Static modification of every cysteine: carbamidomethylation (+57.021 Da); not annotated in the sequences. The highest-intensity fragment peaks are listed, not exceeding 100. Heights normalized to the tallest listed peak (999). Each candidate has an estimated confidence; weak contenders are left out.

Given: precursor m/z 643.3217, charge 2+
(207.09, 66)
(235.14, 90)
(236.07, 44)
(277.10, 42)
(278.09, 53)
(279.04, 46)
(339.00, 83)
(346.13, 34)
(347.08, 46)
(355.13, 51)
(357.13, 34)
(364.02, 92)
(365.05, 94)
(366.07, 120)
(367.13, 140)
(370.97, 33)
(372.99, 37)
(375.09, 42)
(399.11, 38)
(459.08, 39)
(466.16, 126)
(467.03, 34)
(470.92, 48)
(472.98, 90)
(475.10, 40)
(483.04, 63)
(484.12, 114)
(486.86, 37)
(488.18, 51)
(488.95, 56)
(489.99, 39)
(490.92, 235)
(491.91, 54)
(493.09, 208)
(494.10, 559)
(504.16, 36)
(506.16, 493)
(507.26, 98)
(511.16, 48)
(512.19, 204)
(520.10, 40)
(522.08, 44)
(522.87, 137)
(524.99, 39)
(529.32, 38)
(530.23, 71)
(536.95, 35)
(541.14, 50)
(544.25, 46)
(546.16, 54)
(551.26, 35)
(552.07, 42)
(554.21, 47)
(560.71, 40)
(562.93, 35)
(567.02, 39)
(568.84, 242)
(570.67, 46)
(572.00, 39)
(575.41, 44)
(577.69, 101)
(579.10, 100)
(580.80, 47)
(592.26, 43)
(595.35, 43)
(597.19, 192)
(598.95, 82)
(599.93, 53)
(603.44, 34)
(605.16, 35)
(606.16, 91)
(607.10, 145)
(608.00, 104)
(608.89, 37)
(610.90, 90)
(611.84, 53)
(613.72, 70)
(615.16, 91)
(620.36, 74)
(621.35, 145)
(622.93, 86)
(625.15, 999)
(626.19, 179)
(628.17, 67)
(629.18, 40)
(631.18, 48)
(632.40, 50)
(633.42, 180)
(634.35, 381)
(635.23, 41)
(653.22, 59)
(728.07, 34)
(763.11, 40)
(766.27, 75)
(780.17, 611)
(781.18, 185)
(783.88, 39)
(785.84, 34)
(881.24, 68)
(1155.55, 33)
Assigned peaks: b2 = 277.10, b3-18 = 372.99, y5-18 = 488.18, y5 = 506.16, y5 isotope = 507.26, b4 = 520.10, b5-18 = 615.16, b5 = 633.42, parent-18^2+ = 634.35, y6 = 653.22, y7 = 766.27, b6 = 780.17, b6 isotope = 781.18, b7 = 881.24
Candidate peptides:
  M[Dioxidation]LNELFTTTAI (90%)
Calculated mass: 1284.6272 Da
Error: +1.3 ppm
Matched intensity: 24%
Protein match: dTDP-4-dehydrorhamnose reductase (rfbD, P37760)
Taxon: Escherichia coli
Precursor neutral mass: 1284.629 Da
Residues whose order the peaks leave open: M1-L2, N3-E4, T8-I11

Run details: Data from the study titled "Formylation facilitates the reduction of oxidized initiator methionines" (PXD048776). The sample was sourced from Escherichia coli. Digested with trypsin. Fragmented using CID. Low-resolution MS/MS; allow 0.5 m/z on fragment masses.